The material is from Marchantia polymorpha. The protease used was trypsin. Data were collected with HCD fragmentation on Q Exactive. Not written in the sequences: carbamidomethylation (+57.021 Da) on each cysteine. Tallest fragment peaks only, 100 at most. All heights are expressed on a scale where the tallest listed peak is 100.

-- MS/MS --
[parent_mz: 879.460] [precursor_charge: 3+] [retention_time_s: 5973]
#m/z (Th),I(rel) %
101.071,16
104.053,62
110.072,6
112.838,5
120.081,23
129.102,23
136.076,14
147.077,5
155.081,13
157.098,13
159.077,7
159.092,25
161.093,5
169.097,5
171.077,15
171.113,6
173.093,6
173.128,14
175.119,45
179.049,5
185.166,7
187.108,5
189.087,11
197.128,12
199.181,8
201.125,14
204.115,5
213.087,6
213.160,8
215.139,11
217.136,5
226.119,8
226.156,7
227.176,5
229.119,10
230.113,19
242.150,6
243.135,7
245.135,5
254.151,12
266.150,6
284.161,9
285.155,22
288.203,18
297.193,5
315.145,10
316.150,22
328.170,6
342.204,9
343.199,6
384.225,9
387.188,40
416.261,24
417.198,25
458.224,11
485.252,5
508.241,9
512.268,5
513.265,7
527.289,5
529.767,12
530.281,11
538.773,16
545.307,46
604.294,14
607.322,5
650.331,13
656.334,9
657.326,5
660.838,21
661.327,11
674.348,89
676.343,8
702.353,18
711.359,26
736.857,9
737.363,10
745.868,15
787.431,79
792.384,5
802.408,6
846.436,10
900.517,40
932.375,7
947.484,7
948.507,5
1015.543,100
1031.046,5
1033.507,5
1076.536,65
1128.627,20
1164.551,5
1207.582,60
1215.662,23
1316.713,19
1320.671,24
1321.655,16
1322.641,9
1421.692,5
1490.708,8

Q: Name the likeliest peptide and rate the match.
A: (+43.01)-IQVEHPVTEMITSIDLIEEQIR
P(correct): 85%

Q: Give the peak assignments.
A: 1015.543 y8, 674.348 y5, 787.431 y6, 1076.536 b9, 104.053 immonium M, 1207.582 b10, 545.307 y4, 175.119 y1, 900.517 y7, 711.359 b12(2+), 417.198 internal-TSID, 1320.671 b11, 416.261 y3, 1215.662 y10, 129.102 a1, 316.150 internal-SID, 285.155 b2, 660.838 b11(2+), 1128.627 y9, 1316.713 y11, 702.353 b12-H2O(2+), 288.203 y2, 101.071 immonium Q, 538.773 b9(2+), 171.077 internal-TS-H2O, 745.868 b13-H2O(2+), 604.294 b10(2+), 201.125 internal-VT, 173.128 internal-VT-CO, 650.331 b5, 157.098 b1, 529.767 b9-H2O(2+), 197.128 internal-PV, 189.087 internal-TS, 215.139 internal-IT, 229.119 internal-VE, 656.334 y5-H2O, 342.204 internal-IDL, 384.225 b3, 199.181 internal-LI-CO, 513.265 b4, 947.484 b8, 243.135 internal-IE, 242.150 internal-QI, 802.408 b14-H2O(2+), 110.072 immonium H, 527.289 y4-H2O, 161.093 internal-TS-CO, 227.176 internal-LI, 657.326 y5-NH3